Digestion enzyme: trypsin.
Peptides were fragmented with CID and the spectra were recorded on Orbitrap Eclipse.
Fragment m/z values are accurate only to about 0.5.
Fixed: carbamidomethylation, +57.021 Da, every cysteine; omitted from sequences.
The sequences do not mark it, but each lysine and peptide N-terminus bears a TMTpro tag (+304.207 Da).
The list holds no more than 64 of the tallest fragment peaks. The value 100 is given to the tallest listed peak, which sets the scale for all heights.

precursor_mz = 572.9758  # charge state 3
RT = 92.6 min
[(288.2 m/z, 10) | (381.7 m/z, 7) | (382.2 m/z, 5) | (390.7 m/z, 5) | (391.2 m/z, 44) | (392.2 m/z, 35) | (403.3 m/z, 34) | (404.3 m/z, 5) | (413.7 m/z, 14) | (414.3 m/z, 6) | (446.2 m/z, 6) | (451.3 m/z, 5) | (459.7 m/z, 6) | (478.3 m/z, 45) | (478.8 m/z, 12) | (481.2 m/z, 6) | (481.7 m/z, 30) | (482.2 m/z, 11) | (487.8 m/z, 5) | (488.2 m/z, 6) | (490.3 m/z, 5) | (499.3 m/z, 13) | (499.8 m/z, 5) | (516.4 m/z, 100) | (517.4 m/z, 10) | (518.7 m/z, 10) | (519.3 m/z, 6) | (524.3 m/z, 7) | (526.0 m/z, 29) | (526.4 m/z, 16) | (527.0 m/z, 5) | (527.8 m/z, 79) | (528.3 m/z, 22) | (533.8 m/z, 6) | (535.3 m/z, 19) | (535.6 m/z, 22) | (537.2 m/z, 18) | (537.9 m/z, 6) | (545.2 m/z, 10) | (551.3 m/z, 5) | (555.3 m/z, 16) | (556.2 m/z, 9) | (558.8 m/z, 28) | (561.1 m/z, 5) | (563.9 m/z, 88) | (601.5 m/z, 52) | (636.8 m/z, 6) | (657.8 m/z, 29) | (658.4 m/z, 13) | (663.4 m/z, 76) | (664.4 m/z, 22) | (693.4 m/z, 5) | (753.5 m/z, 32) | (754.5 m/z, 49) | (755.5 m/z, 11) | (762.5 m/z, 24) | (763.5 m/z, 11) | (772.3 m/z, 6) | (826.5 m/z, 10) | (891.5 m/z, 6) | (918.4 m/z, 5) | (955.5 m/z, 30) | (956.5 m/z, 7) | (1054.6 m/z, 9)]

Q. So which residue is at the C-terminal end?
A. It is arginine (R).

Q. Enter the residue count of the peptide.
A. 12 amino acid residues.

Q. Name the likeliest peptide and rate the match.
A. SVDGYEVFLDLR
Confidence: very high, 99%

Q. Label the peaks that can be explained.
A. y2 = 288.2, y6^2 = 381.7, y3 = 403.3, y3 13C = 404.3, y7^2 = 446.2, b6^2 = 478.3, y4-17 = 499.3, y4 = 516.4, y4 13C = 517.4, b7-18^2 or y8-18^2 = 518.7, b7^2 or y8^2 = 527.8, b8^2 = 601.5, b9^2 = 657.8, y5 or b4 = 663.4, y6 = 762.5, y6 13C = 763.5, b5 = 826.5, y7 = 891.5, b6 = 955.5, b6 13C = 956.5, y8 or b7 = 1054.6

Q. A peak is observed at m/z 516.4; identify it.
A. The peak at m/z 516.4 is y4: the last 4 residues (LDLR), charge 1+.